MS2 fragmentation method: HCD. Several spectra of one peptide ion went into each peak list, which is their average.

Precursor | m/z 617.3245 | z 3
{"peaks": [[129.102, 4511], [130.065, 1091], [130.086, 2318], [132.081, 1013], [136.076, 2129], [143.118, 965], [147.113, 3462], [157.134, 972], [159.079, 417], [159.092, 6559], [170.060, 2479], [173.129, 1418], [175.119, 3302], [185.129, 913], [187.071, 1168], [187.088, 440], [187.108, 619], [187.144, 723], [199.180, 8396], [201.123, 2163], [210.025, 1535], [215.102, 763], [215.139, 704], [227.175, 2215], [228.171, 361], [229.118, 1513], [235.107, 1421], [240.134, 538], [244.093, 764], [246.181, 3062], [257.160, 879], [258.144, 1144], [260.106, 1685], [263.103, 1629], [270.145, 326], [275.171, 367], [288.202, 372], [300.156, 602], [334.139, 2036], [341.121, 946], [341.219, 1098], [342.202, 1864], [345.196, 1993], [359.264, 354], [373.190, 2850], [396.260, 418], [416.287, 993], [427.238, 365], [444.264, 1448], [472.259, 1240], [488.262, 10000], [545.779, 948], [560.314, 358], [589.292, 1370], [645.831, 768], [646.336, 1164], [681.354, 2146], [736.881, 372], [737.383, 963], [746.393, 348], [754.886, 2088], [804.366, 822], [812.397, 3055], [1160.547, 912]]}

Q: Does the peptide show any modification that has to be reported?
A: Yes. Mods: deamidation on N8 and carbamidomethylation on C9.

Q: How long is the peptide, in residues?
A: 16 amino acid residues.

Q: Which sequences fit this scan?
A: IIDFALSN[+0.9840]C[+57.0215]INSGIRR
Reliability: highly likely
Other possibilities: IIDFALSNC[+57.0215]IN[+0.9840]SGIRR [less likely]
The site of the modification is ambiguous.

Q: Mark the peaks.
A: 488.262 y8^2; 199.180 a2; 175.119 y1; 812.397 y14^2; 227.175 b2; 681.354 y12^2; 754.886 y13^2; 334.139 int DFA; 342.202 b3; 589.292 y10^2; 646.336 y11^2 iso1; 258.144 int SGI; 545.779 y9^2; 1160.547 y10-NH3; 645.831 y11^2; 240.134 int SGI-H2O; 560.314 b5

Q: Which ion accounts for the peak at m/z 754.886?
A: The ion y13^2 accounts for m/z 754.886: the last 13 residues (FALSNCINSGIRR), charge 2+.

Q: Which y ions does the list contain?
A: y1, y8, y9, y10, y11, y12, y13 and y14.